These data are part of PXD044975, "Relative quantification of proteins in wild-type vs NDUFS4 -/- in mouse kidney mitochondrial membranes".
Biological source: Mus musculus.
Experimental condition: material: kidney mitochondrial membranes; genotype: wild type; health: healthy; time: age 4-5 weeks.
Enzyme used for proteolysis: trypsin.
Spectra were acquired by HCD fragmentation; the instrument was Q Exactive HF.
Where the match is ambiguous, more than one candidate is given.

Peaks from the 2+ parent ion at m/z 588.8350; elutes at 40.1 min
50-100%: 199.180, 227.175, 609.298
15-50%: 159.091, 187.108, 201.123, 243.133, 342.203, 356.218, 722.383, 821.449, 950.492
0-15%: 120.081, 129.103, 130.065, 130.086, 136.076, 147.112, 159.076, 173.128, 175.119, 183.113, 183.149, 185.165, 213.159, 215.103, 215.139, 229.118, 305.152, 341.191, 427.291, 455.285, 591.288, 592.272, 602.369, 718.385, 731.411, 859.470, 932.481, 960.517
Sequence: LLEVIPSRYS
How sure: 0.85
Also possible: anything else 0.15
Chemical formula: C54H89N13O16 | Monoisotopic mass: 1175.6550 Da | Precursor mass error: +0.4 ppm | Bond coverage: 4 of 9 | Protein match: Peroxisomal bifunctional enzyme (Ehhadh, Q9DBM2) | Taxon: Mus musculus | Cleavage: one end was not made by the enzyme | Order not shown by the fragments: P6-S10
Annotation: 136.076 = imm. Y; 185.165 = int VI-CO; 199.180 = a(2); 201.123 = int EV-CO; 213.159 = int VI; 215.139 = int LE-CO; 227.175 = b(2); 229.118 = int EV; 243.133 = int LE; 305.152 = y(5)++; 341.191 = int PSR; 342.203 = int LEV; 356.218 = b(3); 427.291 = a(4); 455.285 = b(4); 591.288 = y(5)-H2O; 592.272 = y(5)-NH3; 609.298 = y(5); 722.383 = y(6); 821.449 = y(7); 932.481 = y(8)-H2O; 950.492 = y(8)